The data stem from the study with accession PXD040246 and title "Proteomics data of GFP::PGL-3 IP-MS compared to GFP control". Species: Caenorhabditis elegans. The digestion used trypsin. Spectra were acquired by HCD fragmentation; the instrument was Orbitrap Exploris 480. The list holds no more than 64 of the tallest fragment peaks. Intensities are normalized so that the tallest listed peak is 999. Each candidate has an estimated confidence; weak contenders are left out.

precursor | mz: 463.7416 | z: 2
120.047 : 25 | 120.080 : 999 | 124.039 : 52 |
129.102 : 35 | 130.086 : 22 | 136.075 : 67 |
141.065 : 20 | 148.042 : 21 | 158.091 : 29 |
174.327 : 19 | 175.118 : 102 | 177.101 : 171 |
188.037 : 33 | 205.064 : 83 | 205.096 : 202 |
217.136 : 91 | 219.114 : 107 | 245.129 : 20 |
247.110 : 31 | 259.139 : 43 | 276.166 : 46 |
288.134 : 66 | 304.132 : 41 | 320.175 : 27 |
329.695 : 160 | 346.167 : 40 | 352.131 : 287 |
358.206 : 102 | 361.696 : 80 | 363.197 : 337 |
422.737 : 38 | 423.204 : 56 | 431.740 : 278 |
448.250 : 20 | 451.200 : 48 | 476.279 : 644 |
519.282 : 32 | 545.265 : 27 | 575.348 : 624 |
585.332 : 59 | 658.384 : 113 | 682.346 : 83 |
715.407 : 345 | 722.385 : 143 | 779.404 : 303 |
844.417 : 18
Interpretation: FGM(+15.99)VISTR
Confidence in the match: secure
Precursor error: -0.5 ppm | Share of listed intensity explained: 87% | Cleavages seen: 7 of 7 | Protein match: RRM domain-containing protein (sup-26, D5MCR3) | Location: 252-259 | Neutral mass: 925.469 Da
Ion assignments: 120.080 imm(F), 158.091 y1-NH3, 175.118 y1, 177.101 a2, 205.064 internal-GM(+15.99), 205.096 b2, 219.114 internal-M(+15.99)V-CO, 247.110 internal-M(+15.99)V, 259.139 y2-NH3, 276.166 y2, 288.134 b3-CH4SO, 304.132 internal-GM(+15.99)V, 329.695 y6-CH4SO^2+, 346.167 y3-NH3, 352.131 b3, 361.696 y6^2+, 363.197 y3, 423.204 a4, 431.740 precursor-CH4SO^2+, 451.200 b4, 476.279 y4, 575.348 y5, 658.384 y6-CH4SO, 715.407 y7-CH4SO, 722.385 y6, 779.404 y7